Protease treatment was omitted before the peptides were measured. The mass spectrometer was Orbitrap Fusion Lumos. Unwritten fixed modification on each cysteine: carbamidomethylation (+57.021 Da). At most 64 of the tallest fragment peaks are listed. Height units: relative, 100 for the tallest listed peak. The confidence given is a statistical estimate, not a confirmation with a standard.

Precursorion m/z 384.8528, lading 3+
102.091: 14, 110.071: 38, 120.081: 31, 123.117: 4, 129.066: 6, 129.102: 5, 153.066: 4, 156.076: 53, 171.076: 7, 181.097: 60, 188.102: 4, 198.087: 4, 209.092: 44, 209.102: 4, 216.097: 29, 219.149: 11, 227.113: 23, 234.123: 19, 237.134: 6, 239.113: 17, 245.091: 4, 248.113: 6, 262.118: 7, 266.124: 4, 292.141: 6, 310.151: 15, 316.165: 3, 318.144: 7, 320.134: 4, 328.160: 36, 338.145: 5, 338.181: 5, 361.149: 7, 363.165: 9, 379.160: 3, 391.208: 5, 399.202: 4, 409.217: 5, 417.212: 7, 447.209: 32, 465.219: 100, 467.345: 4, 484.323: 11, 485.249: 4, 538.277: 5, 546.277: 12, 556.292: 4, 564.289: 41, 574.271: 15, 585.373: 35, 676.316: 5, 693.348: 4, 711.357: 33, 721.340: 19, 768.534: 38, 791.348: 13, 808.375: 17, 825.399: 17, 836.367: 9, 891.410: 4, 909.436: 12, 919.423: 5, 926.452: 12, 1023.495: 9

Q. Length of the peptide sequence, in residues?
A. Length: 10 residues.

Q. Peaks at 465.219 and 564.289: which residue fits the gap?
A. The gap comes to 99.070. The residue that fits is valine (V), residue mass 99.068.

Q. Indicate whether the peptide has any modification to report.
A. No modification to report.

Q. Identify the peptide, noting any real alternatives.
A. EPTNFVHTAH [near certain]

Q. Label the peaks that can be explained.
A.
immonium H: 110.07
immonium F: 120.08
y1: 156.08
TN-CO internal: 188.10
TN-H2O internal: 198.09
b2-H2O: 209.09
y2-H2O: 209.10
TN internal: 216.10
y2: 227.11
NF-CO internal: 234.12
VH internal: 237.13
HT internal: 239.11
NF internal: 262.12
y3-H2O: 310.15
y3: 328.16
VHT internal: 338.18
TNF internal: 363.17
VHTA internal: 409.22
y4-H2O: 447.21
y4: 465.22
FVHT internal: 485.25
y5-H2O: 546.28
y5: 564.29
y6-H2O: 693.35
y6: 711.36
b7: 825.40
y9: 1023.50

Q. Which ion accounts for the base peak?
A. Peak at m/z 465.219, assigned y4: the last 4 residues (HTAH), charge 1+.

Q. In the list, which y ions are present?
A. y1, y2, y3, y4, y5, y6 and y9.